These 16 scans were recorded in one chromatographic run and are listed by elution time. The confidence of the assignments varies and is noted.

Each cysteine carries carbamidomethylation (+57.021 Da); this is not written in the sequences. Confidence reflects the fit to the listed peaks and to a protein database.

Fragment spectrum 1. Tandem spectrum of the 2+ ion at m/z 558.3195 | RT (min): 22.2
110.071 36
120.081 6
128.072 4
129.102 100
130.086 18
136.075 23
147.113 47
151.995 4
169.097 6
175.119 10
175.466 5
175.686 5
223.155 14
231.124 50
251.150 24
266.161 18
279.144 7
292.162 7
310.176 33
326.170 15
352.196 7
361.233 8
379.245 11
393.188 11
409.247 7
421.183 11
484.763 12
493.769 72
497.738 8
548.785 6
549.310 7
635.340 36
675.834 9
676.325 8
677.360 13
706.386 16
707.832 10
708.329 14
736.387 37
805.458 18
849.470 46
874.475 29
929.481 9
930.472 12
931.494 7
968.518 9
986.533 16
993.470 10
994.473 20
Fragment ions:
| m/z | ion |
|---|---|
| 129.102 | y1-H2O+ |
| 493.769 | y8++ |
| 147.113 | y1+ |
| 849.470 | y7+ |
| 736.387 | y6+ |
| 110.071 | immonium H |
| 635.340 | y5+ |
| 310.176 | y2+ |
| 251.150 | HL internal |
| 136.075 | immonium Y |
| 805.458 | b7+ |
| 130.086 | y1-NH3+ |
| 266.161 | b2+ |
| 706.386 | b6+ |
| 986.533 | y8+ |
| 326.170 | PEV internal |
| 223.155 | HL-CO internal |
| 484.763 | b8++ |
| 379.245 | b3+ |
| 968.518 | b8+ |
| 361.233 | b3-H2O+ |
| 352.196 | HLT internal |
| 409.247 | y3+ |
Best hit: KHLTPEVYK via the M+1 peak, 0.99
Calculated mass: 1113.6182 Da | Intensity explained: 69% | Order not shown by the fragments: P5-E6

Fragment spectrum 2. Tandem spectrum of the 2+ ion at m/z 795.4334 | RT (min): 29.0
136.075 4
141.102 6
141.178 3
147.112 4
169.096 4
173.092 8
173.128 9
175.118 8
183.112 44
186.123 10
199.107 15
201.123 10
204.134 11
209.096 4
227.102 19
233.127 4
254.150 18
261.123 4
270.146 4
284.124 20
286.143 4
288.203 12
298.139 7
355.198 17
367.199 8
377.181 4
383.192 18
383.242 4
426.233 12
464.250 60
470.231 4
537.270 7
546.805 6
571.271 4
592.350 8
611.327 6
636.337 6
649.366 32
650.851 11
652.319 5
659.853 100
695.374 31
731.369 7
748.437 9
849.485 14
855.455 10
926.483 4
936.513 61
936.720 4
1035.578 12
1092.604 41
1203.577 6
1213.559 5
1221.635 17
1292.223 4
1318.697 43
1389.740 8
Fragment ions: none made
Best hit: unassigned

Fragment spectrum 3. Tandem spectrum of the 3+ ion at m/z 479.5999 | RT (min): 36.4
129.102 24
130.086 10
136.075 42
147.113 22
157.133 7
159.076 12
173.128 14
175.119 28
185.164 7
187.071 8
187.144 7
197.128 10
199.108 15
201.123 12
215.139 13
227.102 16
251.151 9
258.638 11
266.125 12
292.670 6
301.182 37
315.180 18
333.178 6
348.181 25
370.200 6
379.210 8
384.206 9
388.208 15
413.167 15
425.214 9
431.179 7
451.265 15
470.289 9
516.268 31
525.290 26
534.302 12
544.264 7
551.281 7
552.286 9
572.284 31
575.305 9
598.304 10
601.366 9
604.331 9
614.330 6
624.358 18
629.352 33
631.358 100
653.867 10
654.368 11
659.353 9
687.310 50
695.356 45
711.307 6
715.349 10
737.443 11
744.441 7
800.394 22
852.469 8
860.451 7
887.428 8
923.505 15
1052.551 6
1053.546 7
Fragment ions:
| m/z | ion |
|---|---|
| 136.075 | immonium Y |
| 629.352 | b5+ |
| 516.268 | b4+ |
| 175.119 | y1+ |
| 315.180 | b5++ |
| 388.208 | b3+ |
| 451.265 | y3+ |
| 258.638 | b4++ |
| 251.151 | b2+ |
| 379.210 | b6++ |
| 370.200 | b3-H2O+ |
Best hit: LHHQLQPMYIR via the M+1 peak, 0.90
Calculated mass: 1434.7554 Da | Intensity explained: 21% | Order not shown by the fragments: L1-H2, P7-M8, Y9-I10

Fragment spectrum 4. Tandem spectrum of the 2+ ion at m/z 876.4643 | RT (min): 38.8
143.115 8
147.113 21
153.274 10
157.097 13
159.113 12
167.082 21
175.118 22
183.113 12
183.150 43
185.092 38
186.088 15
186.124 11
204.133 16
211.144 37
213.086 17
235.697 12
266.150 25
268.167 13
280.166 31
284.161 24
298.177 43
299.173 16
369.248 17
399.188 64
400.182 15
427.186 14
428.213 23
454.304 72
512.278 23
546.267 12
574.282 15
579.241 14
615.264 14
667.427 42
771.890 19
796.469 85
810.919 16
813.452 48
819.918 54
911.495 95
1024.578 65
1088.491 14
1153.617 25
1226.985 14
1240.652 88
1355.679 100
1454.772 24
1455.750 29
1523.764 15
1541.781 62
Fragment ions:
| m/z | ion |
|---|---|
| 1355.679 | y12+ |
| 1240.652 | y11+ |
| 796.469 | y7+ |
| 454.304 | y4+ |
| 1024.578 | y9+ |
| 399.188 | PSVD internal |
| 1541.781 | y14+ |
| 819.918 | y15++ |
| 183.150 | a2+ |
| 298.177 | b3+ |
| 667.427 | y6+ |
| 185.092 | PS internal |
| 211.144 | b2+ |
| 280.166 | b3-H2O+ |
| 1153.617 | y10+ |
| 266.150 | PSV-H2O internal |
| 284.161 | PSV internal |
| 512.278 | b5+ |
| 147.113 | y1+ |
| 167.082 | PS-H2O internal |
| 810.919 | y15-H2O++ |
| 1523.764 | y14-H2O+ |
| 615.264 | PSVDSE internal |
| 157.097 | PS-CO internal |
Best hit: LPSVDSEVD[+14.0157]EGRPPIK, 0.25 / LPSVDSE[+14.0157]VDEGRPPIK, 0.20
Positional isomers that this scan does not fully resolve.

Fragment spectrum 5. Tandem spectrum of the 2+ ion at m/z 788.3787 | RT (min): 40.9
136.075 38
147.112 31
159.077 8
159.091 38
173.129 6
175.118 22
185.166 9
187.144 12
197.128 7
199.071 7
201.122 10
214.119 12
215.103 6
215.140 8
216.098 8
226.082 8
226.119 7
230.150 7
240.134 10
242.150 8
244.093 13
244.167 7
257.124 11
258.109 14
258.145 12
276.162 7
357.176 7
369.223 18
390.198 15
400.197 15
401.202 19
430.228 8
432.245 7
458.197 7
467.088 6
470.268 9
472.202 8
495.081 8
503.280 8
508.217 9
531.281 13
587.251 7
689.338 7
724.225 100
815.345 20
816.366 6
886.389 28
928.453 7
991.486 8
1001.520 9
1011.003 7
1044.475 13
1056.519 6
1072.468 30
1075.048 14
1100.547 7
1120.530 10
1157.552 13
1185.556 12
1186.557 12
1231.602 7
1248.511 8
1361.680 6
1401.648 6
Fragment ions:
| m/z | ion |
|---|---|
| 159.091 | immonium W |
| 147.112 | y1+ |
| 1072.468 | b9+ |
| 886.389 | b8+ |
| 815.345 | b7+ |
| 390.198 | y3+ |
| 1044.475 | a9+ |
| 1157.552 | a10+ |
| 1186.557 | b10+ isotope |
| 258.145 | y2-H2O+ |
| 1185.556 | b10+ |
| 503.280 | y4+ |
| 1100.547 | y9-NH3+ |
| 458.197 | b4+ |
| 357.176 | INE internal |
| 587.251 | b5+ |
Best hit: RDADEVEAWINEK via the M+1 peak, 0.99
Calculated mass: 1573.7372 Da | Intensity explained: 32% | Order not shown by the fragments: R1-D4, V6-E7, N11-E12

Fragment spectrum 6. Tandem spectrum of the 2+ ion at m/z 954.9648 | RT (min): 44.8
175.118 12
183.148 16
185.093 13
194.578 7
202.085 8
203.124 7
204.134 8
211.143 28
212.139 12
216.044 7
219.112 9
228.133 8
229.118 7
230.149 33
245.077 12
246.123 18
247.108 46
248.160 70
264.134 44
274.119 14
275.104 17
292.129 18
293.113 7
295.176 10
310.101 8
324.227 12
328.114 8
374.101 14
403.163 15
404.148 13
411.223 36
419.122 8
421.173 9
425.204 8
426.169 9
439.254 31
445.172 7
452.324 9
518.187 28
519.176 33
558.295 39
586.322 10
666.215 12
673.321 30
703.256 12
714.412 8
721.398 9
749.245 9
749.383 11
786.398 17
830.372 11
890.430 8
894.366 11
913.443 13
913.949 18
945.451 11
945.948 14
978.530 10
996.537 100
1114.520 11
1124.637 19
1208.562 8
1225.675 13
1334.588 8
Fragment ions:
| m/z | ion |
|---|---|
| 996.537 | y8+ |
| 248.160 | y2+ |
| 264.134 | a2+ |
| 558.295 | y4+ |
| 411.223 | y3+ |
| 230.149 | y2-H2O+ |
| 439.254 | PLID internal |
| 673.321 | y5+ |
| 211.143 | PL internal |
| 1124.637 | y9+ |
| 292.129 | b2+ |
| 786.398 | y6+ |
| 275.104 | b2-NH3+ |
| 183.148 | PL-CO internal |
| 403.163 | b3-H2O+ |
| 274.119 | b2-H2O+ |
| 404.148 | b3-NH3+ |
| 1225.675 | y10+ |
| 324.227 | PLI internal |
| 749.383 | PLIDFY internal |
| 586.322 | PLIDF internal |
| 978.530 | y8-H2O+ |
| 421.173 | b3+ |
| 426.169 | DFY internal |
| 452.324 | KPLI internal |
| 229.118 | ID internal |
| 293.113 | YE internal |
Best hit: QYEEMTKPLIDFYTK via the M+3 peak, 0.85 / Q[+0.9840]YEEMTKPLIDFYTK via the M+2 peak, 0.05
The 1 Da shift has two readings: isotope or deamidation.
Calculated mass: 1904.9230 Da | Intensity explained: 58% | Order not shown by the fragments: Q1-Y2, E4-M5, P8-L9, T14-K15

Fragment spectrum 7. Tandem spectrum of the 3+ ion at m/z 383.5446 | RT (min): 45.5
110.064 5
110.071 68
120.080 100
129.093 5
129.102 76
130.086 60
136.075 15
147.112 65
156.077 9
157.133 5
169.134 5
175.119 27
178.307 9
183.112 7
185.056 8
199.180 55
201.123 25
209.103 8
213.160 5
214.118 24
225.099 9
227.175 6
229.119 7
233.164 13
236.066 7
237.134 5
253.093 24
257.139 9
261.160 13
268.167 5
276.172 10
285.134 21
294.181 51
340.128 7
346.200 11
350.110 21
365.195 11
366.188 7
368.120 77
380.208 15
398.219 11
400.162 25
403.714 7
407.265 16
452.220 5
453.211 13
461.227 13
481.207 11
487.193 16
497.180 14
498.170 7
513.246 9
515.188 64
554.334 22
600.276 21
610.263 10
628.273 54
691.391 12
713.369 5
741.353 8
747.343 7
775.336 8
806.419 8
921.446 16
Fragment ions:
| m/z | ion |
|---|---|
| 120.080 | immonium F |
| 129.102 | y1-H2O+ |
| 110.071 | immonium H |
| 147.112 | y1+ |
| 130.086 | y1-NH3+ |
| 294.181 | y2+ |
| 400.162 | DHF internal |
| 554.334 | y4+ |
| 407.265 | y3+ |
| 691.391 | y5+ |
| 481.207 | VEDH internal |
| 346.200 | y5++ |
| 398.219 | HFL internal |
| 276.172 | y2-H2O+ |
| 513.246 | DHFL internal |
| 741.353 | b6+ |
| 806.419 | y6+ |
| 403.714 | y6++ |
| 213.160 | b2+ |
Best hit: LVEDHFLFK via the M+1 peak, 0.99
Calculated mass: 1146.6073 Da | Intensity explained: 45% | Order not shown by the fragments: L1-V2

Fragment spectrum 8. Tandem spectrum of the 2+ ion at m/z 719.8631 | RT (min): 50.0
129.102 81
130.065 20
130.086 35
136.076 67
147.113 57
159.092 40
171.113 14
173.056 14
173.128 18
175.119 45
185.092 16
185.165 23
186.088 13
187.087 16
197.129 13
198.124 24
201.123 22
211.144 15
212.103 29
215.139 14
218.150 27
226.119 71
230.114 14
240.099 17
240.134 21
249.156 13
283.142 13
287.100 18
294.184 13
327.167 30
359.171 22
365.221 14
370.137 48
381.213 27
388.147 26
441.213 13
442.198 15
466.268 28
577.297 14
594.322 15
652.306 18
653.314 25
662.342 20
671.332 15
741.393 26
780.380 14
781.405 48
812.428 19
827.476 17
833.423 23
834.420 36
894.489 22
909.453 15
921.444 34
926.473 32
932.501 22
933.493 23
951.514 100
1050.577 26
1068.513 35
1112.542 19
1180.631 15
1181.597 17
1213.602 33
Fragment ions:
| m/z | ion |
|---|---|
| 129.102 | y1-H2O+ |
| 226.119 | b2+ |
| 147.113 | y1+ |
| 159.092 | immonium W |
| 130.086 | y1-NH3+ |
| 1213.602 | y10+ |
| 926.473 | y8+ |
| 327.167 | b3+ |
| 466.268 | y4+ |
| 218.150 | y2+ |
| 741.393 | y6+ |
| 198.124 | a2+ |
| 201.123 | y2-NH3+ |
| 1112.542 | y9+ |
| 812.428 | y7+ |
| 671.332 | y11++ |
| 909.453 | y8-NH3+ |
| 594.322 | y5+ |
| 577.297 | y5-NH3+ |
| 365.221 | y3+ |
Best hit: PQTWNAFQTFAK, 0.99
Calculated mass: 1437.7041 Da | Intensity explained: 37% | Order not shown by the fragments: none

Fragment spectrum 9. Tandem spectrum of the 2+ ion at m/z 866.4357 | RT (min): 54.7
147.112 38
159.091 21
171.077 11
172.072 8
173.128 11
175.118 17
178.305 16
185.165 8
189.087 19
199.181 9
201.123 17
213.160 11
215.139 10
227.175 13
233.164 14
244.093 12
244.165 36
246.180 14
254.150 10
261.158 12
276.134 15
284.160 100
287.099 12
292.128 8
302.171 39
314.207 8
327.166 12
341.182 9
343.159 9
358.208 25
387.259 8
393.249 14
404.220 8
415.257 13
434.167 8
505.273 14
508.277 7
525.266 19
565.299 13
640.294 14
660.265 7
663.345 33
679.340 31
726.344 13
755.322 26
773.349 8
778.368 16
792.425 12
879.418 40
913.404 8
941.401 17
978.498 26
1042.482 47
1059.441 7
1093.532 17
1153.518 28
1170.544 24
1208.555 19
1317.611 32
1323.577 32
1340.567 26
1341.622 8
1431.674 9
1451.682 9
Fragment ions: none made
Best hit: unidentified

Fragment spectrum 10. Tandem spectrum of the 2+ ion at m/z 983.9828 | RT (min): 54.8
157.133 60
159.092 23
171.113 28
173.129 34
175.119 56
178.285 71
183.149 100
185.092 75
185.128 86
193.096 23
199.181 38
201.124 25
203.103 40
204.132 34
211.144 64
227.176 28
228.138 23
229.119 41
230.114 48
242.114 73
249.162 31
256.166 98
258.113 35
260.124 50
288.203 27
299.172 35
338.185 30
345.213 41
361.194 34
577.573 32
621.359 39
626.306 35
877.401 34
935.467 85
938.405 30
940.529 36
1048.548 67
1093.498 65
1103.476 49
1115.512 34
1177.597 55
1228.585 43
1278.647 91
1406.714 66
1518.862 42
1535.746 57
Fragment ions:
| m/z | ion |
|---|---|
| 1278.647 | y10+ |
| 935.467 | y7+ |
| 185.092 | b2-H2O+ |
| 1048.548 | y8+ |
| 1406.714 | y11+ |
| 1535.746 | y12+ |
| 175.119 | y1+ |
| 1177.597 | y9+ |
| 203.103 | b2+ |
| 621.359 | y4+ |
| 361.194 | y2+ |
| 159.092 | immonium W |
Best hit: TTTQQ[+0.9840]QTEIAQDIFWR, 0.85
Calculated mass: 1965.9432 Da | Intensity explained: 31% | Order not shown by the fragments: T3-Q4, A10-D12, I13-F14

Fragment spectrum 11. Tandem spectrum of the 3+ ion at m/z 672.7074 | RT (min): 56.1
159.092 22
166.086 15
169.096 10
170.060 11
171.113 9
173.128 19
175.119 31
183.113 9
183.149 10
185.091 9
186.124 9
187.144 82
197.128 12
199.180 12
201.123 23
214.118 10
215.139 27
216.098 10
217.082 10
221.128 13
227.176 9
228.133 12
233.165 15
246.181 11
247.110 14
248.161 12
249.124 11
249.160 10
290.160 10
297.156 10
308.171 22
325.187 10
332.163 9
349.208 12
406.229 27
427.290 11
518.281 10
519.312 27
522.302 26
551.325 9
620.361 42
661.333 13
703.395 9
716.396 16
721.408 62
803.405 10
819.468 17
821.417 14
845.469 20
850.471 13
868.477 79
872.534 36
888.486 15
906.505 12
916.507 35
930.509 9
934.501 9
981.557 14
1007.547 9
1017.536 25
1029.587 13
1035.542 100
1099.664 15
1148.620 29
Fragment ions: none made
Best hit: no confident match

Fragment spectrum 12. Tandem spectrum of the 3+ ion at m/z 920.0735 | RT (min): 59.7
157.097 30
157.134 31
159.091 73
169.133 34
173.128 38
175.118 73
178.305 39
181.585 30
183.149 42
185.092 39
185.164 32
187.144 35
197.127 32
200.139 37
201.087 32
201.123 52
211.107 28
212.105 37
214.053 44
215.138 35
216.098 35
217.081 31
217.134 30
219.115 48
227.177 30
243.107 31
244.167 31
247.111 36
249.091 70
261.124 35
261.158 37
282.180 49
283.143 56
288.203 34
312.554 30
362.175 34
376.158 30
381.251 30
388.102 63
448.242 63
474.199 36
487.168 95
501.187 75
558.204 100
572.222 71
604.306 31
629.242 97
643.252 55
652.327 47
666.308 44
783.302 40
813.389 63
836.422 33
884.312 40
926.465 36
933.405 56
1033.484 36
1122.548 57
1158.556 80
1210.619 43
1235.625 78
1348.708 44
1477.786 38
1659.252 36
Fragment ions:
| m/z | ion |
|---|---|
| 813.389 | y7+ |
| 201.123 | y2-NH3+ |
| 219.115 | a2+ |
| 666.308 | y6+ |
| 1210.619 | y11+ |
| 783.302 | b6+ |
| 200.139 | y2-H2O+ |
| 247.111 | b2+ |
| 926.465 | y8+ |
| 376.158 | b3+ |
Best hit: M[+15.9949]VEYEDAQSYAEDNGLLFMETSAK via the M+1 peak, 0.90
Calculated mass: 2756.1833 Da | Intensity explained: 15% | Order not shown by the fragments: M1-V2, Y4-D6, A7-D13, N14-L16, M19-K24

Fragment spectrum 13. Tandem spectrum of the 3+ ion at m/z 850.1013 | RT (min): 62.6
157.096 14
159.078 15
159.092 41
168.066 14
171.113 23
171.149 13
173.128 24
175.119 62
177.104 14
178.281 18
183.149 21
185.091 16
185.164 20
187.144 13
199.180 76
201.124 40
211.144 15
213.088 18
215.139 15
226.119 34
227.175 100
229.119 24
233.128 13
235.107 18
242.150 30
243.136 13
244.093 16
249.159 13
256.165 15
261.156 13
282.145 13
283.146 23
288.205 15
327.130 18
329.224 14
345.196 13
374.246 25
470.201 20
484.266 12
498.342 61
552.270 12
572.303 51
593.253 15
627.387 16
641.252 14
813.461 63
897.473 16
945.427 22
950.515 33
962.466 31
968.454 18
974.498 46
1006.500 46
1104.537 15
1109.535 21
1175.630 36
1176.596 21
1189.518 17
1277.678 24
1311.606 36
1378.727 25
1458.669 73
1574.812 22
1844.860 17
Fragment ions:
| m/z | ion |
|---|---|
| 227.175 | b2+ |
| 199.180 | a2+ |
| 813.461 | y6+ |
| 175.119 | y1+ |
| 498.342 | y4+ |
| 1006.500 | b9-NH3+ |
| 159.092 | immonium W |
| 1175.630 | y10+ |
| 226.119 | PGA internal |
| 950.515 | y7+ |
| 374.246 | b3+ |
| 1574.812 | y14-CH4SO+ |
| 627.387 | y5+ |
| 288.205 | y2+ |
Best hit: LLFYPGAFNM[+15.9949]TTGPAHWEPLIR via the M+1 peak, 0.50 / LLFYPGAFN[+0.9840]M[+15.9949]TTGPAHWEPLIR, 0.35
The 1 Da shift has two readings: isotope or deamidation.

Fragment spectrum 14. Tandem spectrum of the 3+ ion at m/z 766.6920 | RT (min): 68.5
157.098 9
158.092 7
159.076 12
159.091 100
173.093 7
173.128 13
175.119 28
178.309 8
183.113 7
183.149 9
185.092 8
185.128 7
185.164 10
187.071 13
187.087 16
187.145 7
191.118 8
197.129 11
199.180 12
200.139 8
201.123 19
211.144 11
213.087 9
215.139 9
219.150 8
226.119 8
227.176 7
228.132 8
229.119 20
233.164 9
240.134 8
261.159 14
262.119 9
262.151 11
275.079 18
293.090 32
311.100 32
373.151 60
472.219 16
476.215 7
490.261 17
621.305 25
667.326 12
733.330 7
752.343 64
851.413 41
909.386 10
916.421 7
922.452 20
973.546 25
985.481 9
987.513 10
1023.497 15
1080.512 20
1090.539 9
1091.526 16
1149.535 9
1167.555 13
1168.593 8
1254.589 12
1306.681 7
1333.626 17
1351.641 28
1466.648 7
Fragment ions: none made
Best hit: unknown

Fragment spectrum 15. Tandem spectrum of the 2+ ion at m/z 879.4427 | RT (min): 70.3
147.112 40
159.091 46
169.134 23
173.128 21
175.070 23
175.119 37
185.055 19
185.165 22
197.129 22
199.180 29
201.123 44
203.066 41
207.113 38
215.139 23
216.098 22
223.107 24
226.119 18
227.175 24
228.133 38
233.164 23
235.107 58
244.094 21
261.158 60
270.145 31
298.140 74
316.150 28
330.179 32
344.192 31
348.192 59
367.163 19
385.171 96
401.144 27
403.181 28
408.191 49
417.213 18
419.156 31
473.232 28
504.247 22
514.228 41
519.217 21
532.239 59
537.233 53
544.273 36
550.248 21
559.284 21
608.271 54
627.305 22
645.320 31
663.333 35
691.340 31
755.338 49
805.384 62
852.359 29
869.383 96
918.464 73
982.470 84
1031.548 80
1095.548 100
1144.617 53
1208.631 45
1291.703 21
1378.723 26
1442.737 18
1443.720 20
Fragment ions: none made
Best hit: unknown

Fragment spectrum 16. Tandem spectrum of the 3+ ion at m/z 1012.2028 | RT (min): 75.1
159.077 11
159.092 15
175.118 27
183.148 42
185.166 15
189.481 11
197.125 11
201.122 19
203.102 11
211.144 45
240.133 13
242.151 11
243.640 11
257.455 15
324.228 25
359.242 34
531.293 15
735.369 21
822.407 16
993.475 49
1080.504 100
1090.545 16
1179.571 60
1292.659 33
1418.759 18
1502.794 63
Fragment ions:
| m/z | ion |
|---|---|
| 1080.504 | y11+ |
| 1502.794 | y15+ |
| 1179.571 | y12+ |
| 993.475 | y10+ |
| 211.144 | LP internal |
| 183.148 | LP-CO internal |
| 359.242 | y3+ |
| 1292.659 | y13+ |
| 175.118 | y1+ |
| 324.228 | LPI internal |
| 735.369 | y7+ |
| 201.122 | LS internal |
| 1090.545 | b11+ |
| 822.407 | y8+ |
| 531.293 | y5+ |
| 242.151 | AGL internal |
| 159.077 | SA internal |
| 203.102 | a2+ |
Best hit: TEGFGLTALEALSAGLPILVSGNSGFGDALR via the M+1 peak, 0.90
Calculated mass: 3032.5819 Da | Intensity explained: 85% | Order not shown by the fragments: T1-A11, L12-L16, P17-I18, G22-N23, G25-F26, G27-D28, A29-L30

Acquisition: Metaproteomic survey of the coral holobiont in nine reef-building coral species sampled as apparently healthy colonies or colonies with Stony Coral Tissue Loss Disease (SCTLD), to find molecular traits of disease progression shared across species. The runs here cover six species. Sample details: organism: Meandrina meandrites; material: coral nubbin (tissue with skeleton). The peptides result from digestion with trypsin. Instrument for these spectra: Orbitrap Fusion Lumos.